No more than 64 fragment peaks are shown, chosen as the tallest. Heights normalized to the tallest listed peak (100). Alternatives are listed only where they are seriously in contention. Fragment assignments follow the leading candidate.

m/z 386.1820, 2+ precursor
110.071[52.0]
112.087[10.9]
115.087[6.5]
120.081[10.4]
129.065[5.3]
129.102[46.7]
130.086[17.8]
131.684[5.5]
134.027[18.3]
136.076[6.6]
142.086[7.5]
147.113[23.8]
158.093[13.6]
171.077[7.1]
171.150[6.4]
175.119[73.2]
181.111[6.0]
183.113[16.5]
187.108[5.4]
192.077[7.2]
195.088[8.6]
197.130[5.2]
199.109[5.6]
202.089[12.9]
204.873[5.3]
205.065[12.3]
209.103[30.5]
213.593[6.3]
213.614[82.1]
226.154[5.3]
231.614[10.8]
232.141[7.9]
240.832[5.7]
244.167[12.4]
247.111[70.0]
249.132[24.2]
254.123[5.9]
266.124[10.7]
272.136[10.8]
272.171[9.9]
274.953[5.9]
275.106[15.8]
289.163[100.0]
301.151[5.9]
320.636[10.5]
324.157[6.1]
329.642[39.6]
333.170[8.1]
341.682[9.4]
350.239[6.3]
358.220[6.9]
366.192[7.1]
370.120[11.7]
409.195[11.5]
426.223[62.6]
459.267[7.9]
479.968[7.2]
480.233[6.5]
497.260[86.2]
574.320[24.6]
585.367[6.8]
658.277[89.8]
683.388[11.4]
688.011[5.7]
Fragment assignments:
H immonium: 110.07
R-NH3 immonium: 112.09
y1-NH3: 158.09
y1: 175.12
internal AH-CO: 181.11
internal HG: 195.09
internal AH: 209.10
y4++: 213.61
y2: 232.14
a2: 247.11
y5++: 249.13
internal AHG: 266.12
y3-NH3: 272.14
b2: 275.11
y3: 289.16
y6++: 329.64
internal C[Carboxymethyl]AH: 370.12
y4-NH3: 409.20
y4: 426.22
y5-NH3: 480.23
y5: 497.26
y6: 658.28
Candidate: LC[Carboxymethyl]AHGGR, 0.99
Modified residues: carboxymethylation on C2
Molecular formula: C30H50N12O10S
Monoisotopic mass: 770.3494 Da
Error: +0.1 ppm
Share of listed intensity explained: 66%
Bond coverage: 6 of 6
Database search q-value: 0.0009
Observed mass: 770.349 Da
Stretches of unproven order: none

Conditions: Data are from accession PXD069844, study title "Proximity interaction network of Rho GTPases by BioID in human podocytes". Sampled organism(s): Homo sapiens. Conditions of this sample: material: immortalized podocytes, streptavidin pulldown; treatment: BioID bait Rac1; genotype: nucleotide-free mutant. The peptides come from proteins digested with trypsin. Instrument for these spectra: Orbitrap Fusion.